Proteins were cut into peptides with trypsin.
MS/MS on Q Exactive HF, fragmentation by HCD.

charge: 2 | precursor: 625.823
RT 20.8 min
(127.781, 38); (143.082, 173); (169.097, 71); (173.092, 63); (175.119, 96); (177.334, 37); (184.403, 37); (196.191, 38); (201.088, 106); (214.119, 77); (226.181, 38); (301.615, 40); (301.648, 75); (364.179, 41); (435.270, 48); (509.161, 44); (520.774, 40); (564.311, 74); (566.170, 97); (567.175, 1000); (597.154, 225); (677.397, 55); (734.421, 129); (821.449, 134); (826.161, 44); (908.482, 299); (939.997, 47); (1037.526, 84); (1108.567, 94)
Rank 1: AAAESSGLELFR (99%)
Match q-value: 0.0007
Order not shown by the fragments: L10-F11
Fragment annotation: 143.082 (b2+); 175.119 (y1+); 214.119 (b3+); 435.270 (y3+); 564.311 (y4+); 677.397 (y5+); 734.421 (y6+); 821.449 (y7+); 908.482 (y8+); 1037.526 (y9+); 1108.567 (y10+)